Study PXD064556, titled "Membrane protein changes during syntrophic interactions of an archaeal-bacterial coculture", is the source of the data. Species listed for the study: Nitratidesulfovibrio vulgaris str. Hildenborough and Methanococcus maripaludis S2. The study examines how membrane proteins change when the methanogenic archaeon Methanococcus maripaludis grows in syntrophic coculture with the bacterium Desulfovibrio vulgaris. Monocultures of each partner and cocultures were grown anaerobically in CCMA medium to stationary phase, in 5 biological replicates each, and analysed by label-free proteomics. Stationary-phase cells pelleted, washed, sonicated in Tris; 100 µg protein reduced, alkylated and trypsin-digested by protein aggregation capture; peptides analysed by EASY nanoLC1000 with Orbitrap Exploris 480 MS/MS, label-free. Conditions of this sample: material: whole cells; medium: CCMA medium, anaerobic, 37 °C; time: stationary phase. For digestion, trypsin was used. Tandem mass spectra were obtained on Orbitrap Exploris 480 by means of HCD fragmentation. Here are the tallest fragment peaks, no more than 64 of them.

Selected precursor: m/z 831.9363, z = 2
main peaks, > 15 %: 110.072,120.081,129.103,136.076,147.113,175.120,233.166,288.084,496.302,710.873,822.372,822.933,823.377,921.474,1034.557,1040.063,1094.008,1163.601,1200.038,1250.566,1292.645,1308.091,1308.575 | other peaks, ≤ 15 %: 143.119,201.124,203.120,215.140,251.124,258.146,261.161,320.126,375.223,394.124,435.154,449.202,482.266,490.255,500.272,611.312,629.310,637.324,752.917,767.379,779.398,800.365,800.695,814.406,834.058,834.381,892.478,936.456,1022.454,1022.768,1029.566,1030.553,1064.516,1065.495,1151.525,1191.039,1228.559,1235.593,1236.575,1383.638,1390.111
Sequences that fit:
- ELKEELGNIFDVEK (99%)
Error: +4.1 ppm | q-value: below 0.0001 | Species: Methanococcus maripaludis | Neutral mass: 1661.858 Da | Order not fixed by the main ion series: E1-L2, G7-I9, V12-E13
What each peak is: {"120.08": "Imm-F", "129.10": "y1-18", "822.93": "precursor-18^2", "921.47": "y8", "1292.65": "y11", "710.87": "y12^2", "147.11": "y1", "1163.60": "y10", "1034.56": "y9", "215.14": "a2", "500.27": "b4", "637.32": "y5", "490.26": "y4", "482.27": "b4-18", "375.22": "y3", "611.31": "b5-18", "629.31": "b5", "258.15": "y2-18"}